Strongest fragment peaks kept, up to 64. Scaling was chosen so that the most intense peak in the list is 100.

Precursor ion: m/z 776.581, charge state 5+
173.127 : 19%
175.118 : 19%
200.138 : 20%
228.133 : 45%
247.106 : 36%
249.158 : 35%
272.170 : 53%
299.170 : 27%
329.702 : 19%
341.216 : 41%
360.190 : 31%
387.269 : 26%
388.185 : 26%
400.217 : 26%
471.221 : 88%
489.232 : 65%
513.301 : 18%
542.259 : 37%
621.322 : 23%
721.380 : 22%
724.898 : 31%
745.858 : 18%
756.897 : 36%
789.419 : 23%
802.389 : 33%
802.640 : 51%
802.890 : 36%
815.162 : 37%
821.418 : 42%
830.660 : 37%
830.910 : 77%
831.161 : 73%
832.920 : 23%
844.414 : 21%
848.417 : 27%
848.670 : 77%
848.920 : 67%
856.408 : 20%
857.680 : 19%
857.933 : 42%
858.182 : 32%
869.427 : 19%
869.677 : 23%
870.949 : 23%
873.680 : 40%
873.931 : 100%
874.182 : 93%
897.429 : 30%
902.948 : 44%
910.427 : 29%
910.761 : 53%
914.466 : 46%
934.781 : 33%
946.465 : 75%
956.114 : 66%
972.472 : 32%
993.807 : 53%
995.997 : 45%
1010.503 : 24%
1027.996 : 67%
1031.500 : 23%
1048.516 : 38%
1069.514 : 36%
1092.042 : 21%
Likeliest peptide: (pyro)-QYITALNIIHYMHDKYSYEASLM(ox)ALHDRDVIR
Confidence: 99%
Mods: cyclisation to pyroglutamate on the N-terminus and oxidation on M23 | Intensity explained: 48% | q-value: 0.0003 | Precursor neutral mass: 3877.869 Da | Residues the ladder does not order: Q1-I3, A5-L6, Y11-D14, S21-L22, M23-D27, R28-D29, V30-I31
Fragment annotation:
175.118: y1
387.269: y3
329.702: y5++
621.322: y10++
721.380: y12++
756.897: y13++
821.418: y14++
902.948: y15++
946.465: y16++
1027.996: y17++
1092.042: y18++
910.427: y22+++
956.114: y23+++
993.807: y24+++
1031.500: y25+++
1069.514: y26+++
388.185: b3
489.232: b4
724.898: y13-CH4SO++
789.419: y14-CH4SO++
870.949: y15-CH4SO++
914.466: y16-CH4SO++
995.997: y17-CH4SO++
471.221: b4-H2O
542.259: b5-H2O
247.106: a2
360.190: a3
299.170: int. ALN
341.216: int. LNI
400.217: int. TALN
910.761: y22+++ iso1

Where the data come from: Protease used: trypsin. Acquisition: HCD on Orbitrap Fusion Lumos.